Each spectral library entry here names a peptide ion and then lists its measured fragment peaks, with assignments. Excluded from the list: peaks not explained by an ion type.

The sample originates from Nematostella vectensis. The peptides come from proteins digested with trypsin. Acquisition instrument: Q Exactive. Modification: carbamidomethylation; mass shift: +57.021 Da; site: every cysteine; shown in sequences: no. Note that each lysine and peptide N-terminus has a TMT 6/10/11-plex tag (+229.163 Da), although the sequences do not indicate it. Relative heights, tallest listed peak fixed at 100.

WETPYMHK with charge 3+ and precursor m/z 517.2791
104.05 28 immonium M
110.07 67 immonium H
230.17 57 intact tag
233.13 7 internal PY-CO
261.12 6 internal PY
269.10 5 internal MH
376.27 66 y1
416.25 10 b1
452.75 5 y5²⁺
513.33 100 y2
545.29 35 b2
618.34 6 a3
628.33 16 b3-H2O
644.37 30 y3
646.34 70 b3
807.43 9 y4
878.46 18 a5
904.49 6 y5
906.45 25 b5
1037.49 5 b6
Estimated confidence: 0.99